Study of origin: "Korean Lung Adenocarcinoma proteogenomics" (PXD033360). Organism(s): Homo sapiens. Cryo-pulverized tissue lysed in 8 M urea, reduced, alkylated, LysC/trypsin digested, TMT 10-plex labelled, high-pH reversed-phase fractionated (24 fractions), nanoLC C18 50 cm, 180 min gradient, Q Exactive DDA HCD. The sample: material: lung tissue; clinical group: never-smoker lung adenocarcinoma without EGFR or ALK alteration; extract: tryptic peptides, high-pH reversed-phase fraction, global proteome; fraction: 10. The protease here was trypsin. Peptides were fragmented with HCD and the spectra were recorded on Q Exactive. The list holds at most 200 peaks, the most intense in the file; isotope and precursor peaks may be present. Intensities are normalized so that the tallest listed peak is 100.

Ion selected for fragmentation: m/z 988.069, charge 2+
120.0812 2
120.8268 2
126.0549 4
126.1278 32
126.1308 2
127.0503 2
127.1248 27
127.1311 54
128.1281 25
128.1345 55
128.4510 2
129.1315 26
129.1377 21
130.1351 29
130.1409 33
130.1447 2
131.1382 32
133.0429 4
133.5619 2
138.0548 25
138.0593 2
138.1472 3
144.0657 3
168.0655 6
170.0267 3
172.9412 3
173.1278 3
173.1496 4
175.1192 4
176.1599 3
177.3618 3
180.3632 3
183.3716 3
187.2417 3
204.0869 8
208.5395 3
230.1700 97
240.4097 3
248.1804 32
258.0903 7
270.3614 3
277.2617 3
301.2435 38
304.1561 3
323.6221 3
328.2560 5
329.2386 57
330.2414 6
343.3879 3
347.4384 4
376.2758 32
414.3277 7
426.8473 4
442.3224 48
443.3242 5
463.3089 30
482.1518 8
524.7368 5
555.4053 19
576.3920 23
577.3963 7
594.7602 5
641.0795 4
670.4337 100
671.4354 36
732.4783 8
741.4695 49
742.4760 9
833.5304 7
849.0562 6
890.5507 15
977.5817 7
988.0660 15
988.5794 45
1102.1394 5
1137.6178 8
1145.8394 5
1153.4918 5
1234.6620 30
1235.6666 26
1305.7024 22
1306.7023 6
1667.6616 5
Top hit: (tmt)-VLLDAPC(cam)SGTGVISK(tmt)
Probability: 0.99
Modifications: a TMT 6/10/11-plex tag on the N-terminus, carbamidomethylation on C7 and a TMT 6/10/11-plex tag on K15
Molecular formula: C81[13C]8H153N19[15N]2O26S
Cleavages seen: 13 of 14
Measured neutral mass: 1974.123 Da
Peak identities:
ion	m/z
b4	670.4337
tag ion	230.1700
b1	329.2386
reporter ion	128.1345
reporter ion	127.1311
b5	741.4695
b2	442.3224
a1	301.2435
b4 isotope	671.4354
reporter ion	130.1409
y1	376.2758
reporter ion	126.1278
reporter ion	131.1382
y10	1234.6620
y2	463.3089
reporter ion	130.1351
reporter ion	127.1248
reporter ion	129.1315
y10 isotope	1235.6666
reporter ion	128.1281
y3	576.3920
y11	1305.7024
reporter ion	129.1377
b3	555.4053
y7	890.5507
p 2+	988.0660
b5 isotope	742.4760
y9	1137.6178
y5	732.4783
y6	833.5304
y8	977.5817
a2	414.3277
y3 isotope	577.3963
int. PC(cam)	258.0903
y11 isotope	1306.7023
b1 isotope	330.2414
b2 isotope	443.3242
Imm-C(cam)	133.0429
reporter ion	130.1447
reporter ion	126.1308